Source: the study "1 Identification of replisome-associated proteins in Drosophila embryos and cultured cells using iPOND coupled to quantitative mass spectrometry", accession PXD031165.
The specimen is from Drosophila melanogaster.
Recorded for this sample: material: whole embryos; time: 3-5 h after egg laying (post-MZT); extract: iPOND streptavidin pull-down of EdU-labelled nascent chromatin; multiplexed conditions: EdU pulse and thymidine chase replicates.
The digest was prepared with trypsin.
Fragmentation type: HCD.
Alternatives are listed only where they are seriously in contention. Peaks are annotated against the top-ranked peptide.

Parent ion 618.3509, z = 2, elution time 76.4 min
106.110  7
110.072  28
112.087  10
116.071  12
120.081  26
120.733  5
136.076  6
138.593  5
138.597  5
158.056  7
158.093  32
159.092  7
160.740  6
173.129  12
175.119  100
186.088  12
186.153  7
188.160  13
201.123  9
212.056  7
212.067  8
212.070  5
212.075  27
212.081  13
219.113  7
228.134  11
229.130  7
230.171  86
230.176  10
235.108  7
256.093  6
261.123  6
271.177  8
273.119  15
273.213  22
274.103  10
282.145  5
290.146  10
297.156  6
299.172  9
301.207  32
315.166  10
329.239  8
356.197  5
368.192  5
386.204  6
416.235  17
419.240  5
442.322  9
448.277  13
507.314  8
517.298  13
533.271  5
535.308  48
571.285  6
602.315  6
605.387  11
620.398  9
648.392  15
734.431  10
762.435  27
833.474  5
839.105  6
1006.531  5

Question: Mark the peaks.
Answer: 112.087 (immonium R-NH3) | 120.081 (immonium F) | 158.093 (y1-NH3) | 173.129 (SI-CO internal) | 175.119 (y1) | 186.088 (NA internal) | 201.123 (SI internal) | 228.134 (IN internal) | 230.171 (whole tag) | 235.108 (FS internal) | 273.119 (y2-NH3) | 273.213 (a1) | 290.146 (y2) | 297.156 (SIN-H2O internal) | 299.172 (INA internal) | 301.207 (b1) | 315.166 (SIN internal) | 386.204 (y3-NH3) | 448.277 (b2) | 507.314 (a3) | 517.298 (b3-H2O) | 535.308 (b3) | 571.285 (y5-NH3) | 620.398 (a4) | 648.392 (b4) | 762.435 (b5) | 833.474 (b6)

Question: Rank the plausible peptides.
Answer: (tmt)-AFSINALDR (99%)

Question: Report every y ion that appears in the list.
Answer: y1 and y2.

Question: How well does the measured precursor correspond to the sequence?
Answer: From the calculated m/z, 618.3509, an error of 0.0 ppm follows.